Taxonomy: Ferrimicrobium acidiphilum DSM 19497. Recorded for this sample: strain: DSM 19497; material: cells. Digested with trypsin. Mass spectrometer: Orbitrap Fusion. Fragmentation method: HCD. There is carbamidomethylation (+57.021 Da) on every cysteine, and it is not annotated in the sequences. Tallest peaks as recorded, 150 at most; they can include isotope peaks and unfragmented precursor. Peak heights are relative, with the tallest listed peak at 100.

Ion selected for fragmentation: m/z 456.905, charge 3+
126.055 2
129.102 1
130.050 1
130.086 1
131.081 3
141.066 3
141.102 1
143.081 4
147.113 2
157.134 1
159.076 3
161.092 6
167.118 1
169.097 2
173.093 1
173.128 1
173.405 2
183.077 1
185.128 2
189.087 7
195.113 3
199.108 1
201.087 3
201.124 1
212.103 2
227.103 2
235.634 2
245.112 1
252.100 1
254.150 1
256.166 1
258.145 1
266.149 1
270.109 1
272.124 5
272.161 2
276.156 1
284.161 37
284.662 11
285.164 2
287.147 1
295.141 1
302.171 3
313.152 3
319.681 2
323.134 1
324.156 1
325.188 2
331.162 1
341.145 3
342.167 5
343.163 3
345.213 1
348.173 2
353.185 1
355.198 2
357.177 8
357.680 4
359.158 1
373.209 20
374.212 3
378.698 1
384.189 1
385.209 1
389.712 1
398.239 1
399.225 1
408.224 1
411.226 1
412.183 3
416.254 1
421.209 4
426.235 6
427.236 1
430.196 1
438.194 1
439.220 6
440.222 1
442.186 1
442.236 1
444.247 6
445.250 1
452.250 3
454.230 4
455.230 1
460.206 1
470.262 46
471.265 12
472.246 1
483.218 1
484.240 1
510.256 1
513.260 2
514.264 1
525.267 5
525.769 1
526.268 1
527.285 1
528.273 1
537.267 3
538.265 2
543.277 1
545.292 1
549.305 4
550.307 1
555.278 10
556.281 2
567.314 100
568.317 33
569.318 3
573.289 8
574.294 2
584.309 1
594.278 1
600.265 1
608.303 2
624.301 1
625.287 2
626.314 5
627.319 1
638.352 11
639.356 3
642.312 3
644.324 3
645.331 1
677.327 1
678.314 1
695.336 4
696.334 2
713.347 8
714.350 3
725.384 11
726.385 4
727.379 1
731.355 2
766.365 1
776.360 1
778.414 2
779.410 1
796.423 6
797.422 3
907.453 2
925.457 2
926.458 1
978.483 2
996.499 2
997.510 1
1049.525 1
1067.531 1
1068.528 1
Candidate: TSIAAEASAPPPEK
Probability correct: 0.99
Formula: C59H97N15O22; Theoretical neutral mass: 1367.6933 Da; Share of listed intensity explained: 83%; Organism: Ferrimicrobium acidiphilum; Measured neutral mass: 1367.693 Da
Assigned peaks:
567.314  y5
470.262  y4
284.161  y5++
568.317  y5 isotope
373.209  b4
471.265  y4 isotope
638.352  y6
284.662  y5++ isotope
725.384  y7
555.278  b6-H2O
573.289  b6
713.347  b8-H2O
189.087  b2
426.235  b5-H2O
161.092  a2
796.423  y8
444.247  b5
272.124  int(AAE)
525.267  y11-H2O++
626.314  b7-H2O
421.209  int(PPPE)
726.385  y7 isotope
143.081  int(AA)
549.305  y5-H2O
454.230  y9-H2O++
639.356  y6 isotope
141.066  int(AS-H2O)
195.113  int(PP)
201.087  int(AE)
374.212  b4 isotope
569.318  y5 2nd isotope
644.324  b7
714.350  b8-H2O isotope
302.171  b3
343.163  int(AAEA)
159.076  int(AS)
131.081  int(AS-CO)
452.250  y4-H2O
797.422  y8 isotope
147.113  y1
556.281  b6-H2O isotope
227.103  int(PE)
574.294  b6 isotope
185.128  int(IA)
355.198  b4-H2O
235.634  y4++
978.483  b11-H2O
778.414  y8-H2O
319.681  y6++
925.457  y9
272.161  int(SIA)
169.097  int(AP)
907.453  y9-H2O
285.164  y5++ 2nd isotope
996.499  b11
731.355  b8
173.128  int(SI-CO)
254.150  int(SIA-H2O)
141.102  int(AP-CO)
427.236  b5-H2O isotope
627.319  b7-H2O isotope
385.209  int(IAAE)
129.102  y1-H2O
201.124  int(SI)
324.156  int(PPE)
545.292  a6
550.307  y5-H2O isotope
645.331  b7 isotope
256.166  int(IAA)
926.458  y9 isotope
167.118  int(PP-CO)
258.145  y2-H2O
1067.531  y11
997.510  b11 isotope
416.254  a5
266.149  int(APP)
173.093  int(AE-CO)
276.156  y2
353.185  int(SAPP)
526.268  y11-H2O++ 2nd isotope
130.086  y1-NH3
445.250  b5 isotope
779.410  y8-H2O isotope
199.108  int(PE-CO)
157.134  int(IA-CO)
359.158  int(AEAS)
345.213  a4
389.712  y8-H2O++
183.077  int(AE-H2O)
525.769  y11-H2O++ isotope
1049.525  y11-H2O
1068.528  y11 isotope